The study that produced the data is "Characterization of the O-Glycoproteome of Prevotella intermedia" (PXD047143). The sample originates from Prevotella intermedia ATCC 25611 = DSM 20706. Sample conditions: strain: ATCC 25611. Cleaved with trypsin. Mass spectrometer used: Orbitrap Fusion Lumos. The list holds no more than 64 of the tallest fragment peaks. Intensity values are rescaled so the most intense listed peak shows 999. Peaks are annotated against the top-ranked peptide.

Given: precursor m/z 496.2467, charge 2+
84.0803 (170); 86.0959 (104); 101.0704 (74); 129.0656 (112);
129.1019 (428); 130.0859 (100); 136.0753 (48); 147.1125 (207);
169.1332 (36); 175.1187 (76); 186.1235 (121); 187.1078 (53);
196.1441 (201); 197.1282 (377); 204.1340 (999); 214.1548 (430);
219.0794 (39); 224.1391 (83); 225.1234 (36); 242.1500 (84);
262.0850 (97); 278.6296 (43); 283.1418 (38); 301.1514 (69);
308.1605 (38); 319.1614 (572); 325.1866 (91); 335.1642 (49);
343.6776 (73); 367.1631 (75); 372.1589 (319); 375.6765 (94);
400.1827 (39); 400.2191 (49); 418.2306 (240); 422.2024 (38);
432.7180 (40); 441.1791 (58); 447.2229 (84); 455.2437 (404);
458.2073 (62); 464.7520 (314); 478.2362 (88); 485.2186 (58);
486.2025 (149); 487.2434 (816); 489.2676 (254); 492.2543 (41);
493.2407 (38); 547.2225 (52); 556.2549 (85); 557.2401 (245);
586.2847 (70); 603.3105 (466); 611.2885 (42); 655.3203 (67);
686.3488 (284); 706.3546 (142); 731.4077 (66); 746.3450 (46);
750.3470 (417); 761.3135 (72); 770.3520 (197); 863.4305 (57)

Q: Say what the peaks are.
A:
  147.1125 y1
  204.1340 y2
  319.1614 y3
  418.2306 y4
  489.2676 y5
  603.3105 y6
  750.3470 y7
  375.6765 y7++
  863.4305 y8
  242.1500 b2
  129.1019 y1-H2O
  130.0859 y1-NH3
  186.1235 y2-H2O
  187.1078 y2-NH3
  301.1514 y3-H2O
  400.2191 y4-H2O
  586.2847 y6-NH3
  686.3488 y7-CH4SO
  343.6776 y7-CH4SO++
  367.1631 y7-NH3++
  224.1391 b2-H2O
  225.1234 b2-NH3
  325.1866 b3-CH4SO
  372.1589 b3-NH3
  485.2186 b4-H2O
  486.2025 b4-NH3
  556.2549 b5-H2O
  557.2401 b5-NH3
  655.3203 b6-H2O
  770.3520 b7-H2O
  101.0704 a1
  214.1548 a2
  487.2434 parent-H2O++
  262.0850 internal M[+15.9949]N
  400.1827 internal NAVD
  84.0803 Imm-K-NH3
  86.0959 Imm-L/I

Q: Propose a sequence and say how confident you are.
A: QIM[+15.9949]NAVDGK
Match probability: 99%
Other contenders: none

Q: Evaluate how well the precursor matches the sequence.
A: From the calculated m/z, 496.2475, an error of -1.6 ppm follows.

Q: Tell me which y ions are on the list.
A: y1, y2, y3, y4, y5, y6, y7 and y8.